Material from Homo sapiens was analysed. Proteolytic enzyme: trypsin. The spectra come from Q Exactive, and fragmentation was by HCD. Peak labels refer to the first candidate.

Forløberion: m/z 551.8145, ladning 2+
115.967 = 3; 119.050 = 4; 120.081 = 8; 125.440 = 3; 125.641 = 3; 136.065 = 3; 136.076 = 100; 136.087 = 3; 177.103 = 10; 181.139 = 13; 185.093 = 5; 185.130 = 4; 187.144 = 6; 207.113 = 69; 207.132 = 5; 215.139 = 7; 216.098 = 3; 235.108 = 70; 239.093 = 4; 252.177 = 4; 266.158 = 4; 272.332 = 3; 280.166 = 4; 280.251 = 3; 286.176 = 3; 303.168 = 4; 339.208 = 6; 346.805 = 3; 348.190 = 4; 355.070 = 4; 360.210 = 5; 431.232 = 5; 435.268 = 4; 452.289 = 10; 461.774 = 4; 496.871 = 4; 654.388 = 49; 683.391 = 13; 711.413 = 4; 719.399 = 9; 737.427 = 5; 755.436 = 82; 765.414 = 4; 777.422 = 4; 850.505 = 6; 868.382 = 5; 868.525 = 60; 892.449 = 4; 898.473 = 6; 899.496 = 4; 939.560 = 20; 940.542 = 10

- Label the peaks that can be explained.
  136.076 [imm(Y)], 181.139 [y1], 185.130 [AL internal], 187.144 [LT-CO internal], 207.113 [a2], 215.139 [LT internal], 235.108 [b2], 252.177 [y2], 286.176 [ALT internal], 339.208 [y3], 348.190 [b3], 431.232 [b4-H2O], 435.268 [y4-NH3], 452.289 [y4], 461.774 [y9-NH3++], 654.388 [y6], 737.427 [y7-H2O], 755.436 [y7], 850.505 [y8-H2O], 868.525 [y8], 939.560 [y9]

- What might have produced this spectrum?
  {"YALTTTLSAR[Label:13C(6)]": "99%"}

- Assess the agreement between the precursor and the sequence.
  Calculation gives m/z 551.8136, hence an error of +1.7 ppm.

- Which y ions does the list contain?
  y1, y2, y3, y4, y6, y7, y8 and y9.

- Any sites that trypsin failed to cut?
  Zero missed sites.

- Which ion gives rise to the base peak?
  m/z 136.076: imm(Y), the immonium ion of tyrosine.